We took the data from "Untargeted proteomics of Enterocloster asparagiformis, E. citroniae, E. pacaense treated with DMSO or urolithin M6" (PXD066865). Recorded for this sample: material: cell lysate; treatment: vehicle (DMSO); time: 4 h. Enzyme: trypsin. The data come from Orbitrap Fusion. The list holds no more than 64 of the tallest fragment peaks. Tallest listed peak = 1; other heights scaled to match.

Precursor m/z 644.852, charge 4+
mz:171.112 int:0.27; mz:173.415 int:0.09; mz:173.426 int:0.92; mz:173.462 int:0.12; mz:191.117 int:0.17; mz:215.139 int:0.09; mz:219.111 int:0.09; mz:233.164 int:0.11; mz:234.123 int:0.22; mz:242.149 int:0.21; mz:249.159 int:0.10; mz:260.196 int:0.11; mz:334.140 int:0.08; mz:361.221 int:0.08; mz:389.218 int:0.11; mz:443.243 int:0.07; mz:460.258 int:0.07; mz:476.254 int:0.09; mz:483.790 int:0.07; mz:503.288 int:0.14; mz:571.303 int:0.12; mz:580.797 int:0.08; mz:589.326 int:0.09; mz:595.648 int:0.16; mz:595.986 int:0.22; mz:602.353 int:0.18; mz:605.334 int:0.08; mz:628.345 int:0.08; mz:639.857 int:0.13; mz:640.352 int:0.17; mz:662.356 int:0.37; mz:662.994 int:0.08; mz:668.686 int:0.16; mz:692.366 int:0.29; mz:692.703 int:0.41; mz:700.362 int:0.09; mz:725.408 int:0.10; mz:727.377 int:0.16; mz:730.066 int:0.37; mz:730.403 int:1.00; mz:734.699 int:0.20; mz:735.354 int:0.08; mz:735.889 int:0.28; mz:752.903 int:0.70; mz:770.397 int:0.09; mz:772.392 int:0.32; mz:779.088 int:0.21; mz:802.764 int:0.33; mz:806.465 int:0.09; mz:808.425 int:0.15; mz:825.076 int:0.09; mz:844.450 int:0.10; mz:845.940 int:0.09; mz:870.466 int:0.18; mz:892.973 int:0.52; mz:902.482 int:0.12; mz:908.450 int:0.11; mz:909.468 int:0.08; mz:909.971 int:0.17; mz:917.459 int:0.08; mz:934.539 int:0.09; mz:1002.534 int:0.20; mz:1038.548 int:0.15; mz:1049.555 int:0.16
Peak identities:
ion	m/z
b(2)	171.112
b(3)	242.149
y(2)	260.196
a(4)	361.221
b(4)	389.218
y(10)²⁺	589.326
y(11)²⁺	639.857
precursor-H2O⁴⁺	640.352
y(17)³⁺	668.686
y(18)³⁺	692.366
b(19)³⁺	692.703
b(13)²⁺	700.362
y(19)³⁺	730.066
y(13)²⁺	752.903
y(20)³⁺	779.088
y(21)³⁺	802.764
y(7)	806.465
y(14)-NH3²⁺	808.425
y(15)²⁺	909.971
y(8)	934.539
y(17)²⁺	1002.534
b(19)²⁺	1038.548
y(9)	1049.555
Putative peptide: GIAFLAGKWQPETKDQAYAQLLK 99%
PTMs: none | Formula: C120H186N30O33 | Intensity explained: 39% | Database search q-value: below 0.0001 | Source protein: Sugar phosphate isomerase/epimerase (ABID13_002833, A0A3E2VS48) | Protein positions: 107-129 | Protein's organism: Enterocloster citroniae